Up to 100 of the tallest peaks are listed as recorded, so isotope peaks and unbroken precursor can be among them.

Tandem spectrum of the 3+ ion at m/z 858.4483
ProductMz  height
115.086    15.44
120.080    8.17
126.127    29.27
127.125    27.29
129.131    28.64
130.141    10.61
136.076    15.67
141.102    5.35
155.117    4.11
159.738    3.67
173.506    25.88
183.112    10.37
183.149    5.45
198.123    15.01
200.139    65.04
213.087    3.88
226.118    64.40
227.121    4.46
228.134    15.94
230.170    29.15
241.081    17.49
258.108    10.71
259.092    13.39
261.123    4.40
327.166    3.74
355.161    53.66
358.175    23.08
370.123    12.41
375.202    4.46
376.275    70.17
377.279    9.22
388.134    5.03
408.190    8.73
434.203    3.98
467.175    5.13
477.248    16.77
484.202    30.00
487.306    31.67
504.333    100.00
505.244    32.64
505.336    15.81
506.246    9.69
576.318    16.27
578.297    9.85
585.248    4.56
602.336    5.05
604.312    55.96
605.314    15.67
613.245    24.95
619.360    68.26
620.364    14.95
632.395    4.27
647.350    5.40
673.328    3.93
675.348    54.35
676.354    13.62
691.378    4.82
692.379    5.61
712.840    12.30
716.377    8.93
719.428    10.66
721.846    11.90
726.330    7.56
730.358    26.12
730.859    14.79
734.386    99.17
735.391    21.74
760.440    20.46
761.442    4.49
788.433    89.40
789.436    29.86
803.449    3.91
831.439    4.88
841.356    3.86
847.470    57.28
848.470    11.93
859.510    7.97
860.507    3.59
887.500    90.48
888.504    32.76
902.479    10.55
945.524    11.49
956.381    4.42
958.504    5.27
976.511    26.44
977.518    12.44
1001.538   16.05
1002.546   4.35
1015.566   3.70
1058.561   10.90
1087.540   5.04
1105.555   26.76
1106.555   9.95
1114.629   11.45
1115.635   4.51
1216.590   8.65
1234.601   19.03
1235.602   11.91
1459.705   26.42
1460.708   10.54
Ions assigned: [(376.275, "y1+"), (504.333, "y2+"), (619.360, "y3+"), (734.386, "y4+"), (847.470, "y5+"), (976.511, "y6+"), (1105.555, "y7+"), (1234.601, "y8+"), (1459.705, "y10+"), (730.358, "y10++"), (228.134, "b2+"), (831.439, "b7+"), (902.479, "b8+"), (1015.566, "b9+"), (1114.629, "b10+"), (487.306, "y2-NH3+"), (602.336, "y3-NH3+"), (716.377, "y4-H2O+"), (958.504, "y6-H2O+"), (1087.540, "y7-H2O+"), (1216.590, "y8-H2O+"), (721.846, "y10-NH3++"), (200.139, "a2+"), (803.449, "a7+"), (198.123, "int PQ-CO"), (226.118, "int PQ"), (241.081, "int EE-H2O"), (258.108, "int QE"), (259.092, "int EE"), (261.123, "int PY"), (355.161, "int PQE"), (358.175, "int PPY"), (370.123, "int EEE-H2O"), (388.134, "int EEE"), (408.190, "int PYF"), (484.202, "int PQEE"), (505.244, "int PPYF"), (578.297, "int PYFVA"), (604.312, "int PPYFV"), (613.245, "int PQEEE"), (675.348, "int PPYFVA"), (691.378, "int PYFVAL"), (726.330, "int PQEEEL"), (120.080, "immonium F"), (136.076, "immonium Y"), (230.170, "intact tag"), (126.127, "reporter ion"), (127.125, "reporter ion"), (129.131, "reporter ion"), (130.141, "reporter ion"), (227.121, "int PQ M+1"), (377.279, "y1+ M+1"), (505.336, "y2+ M+1"), (506.246, "int PPYF M+1"), (605.314, "int PPYFV M+1"), (620.364, "y3+ M+1"), (676.354, "int PPYFVA M+1"), (730.859, "y10++ M+1"), (735.391, "y4+ M+1"), (848.470, "y5+ M+1"), (977.518, "y6+ M+1"), (1106.555, "y7+ M+1"), (1115.635, "b10+ M+1"), (1235.602, "y8+ M+1"), (1460.708, "y10+ M+1")]
Best hit: NIPPYFVALVPQEEELDDQK[TMT6plex] (high)
Mass error: -1.3 ppm
Explained intensity: 75%
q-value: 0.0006
From protein: X-ray repair cross-complementing protein 6 (XRCC6, P12956)
Taxon: Homo sapiens
Order not fixed by the main ion series: N1-I2, P3-V7, P11-Q12

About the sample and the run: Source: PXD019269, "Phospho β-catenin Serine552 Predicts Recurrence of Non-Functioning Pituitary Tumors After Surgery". This one is from Homo sapiens. Experimental condition: material: pituitary tumour tissue; clinical group: non-functioning pituitary tumour; extract: TiO2 phosphopeptide enrichment; tmt channels: non-invasive/non-recurrent (126), invasive (127, 129), recurrent (130); fraction: bRPLC fraction 2. Proteins were proteolysed with trypsin. Spectra were recorded on LTQ Orbitrap using HCD fragmentation.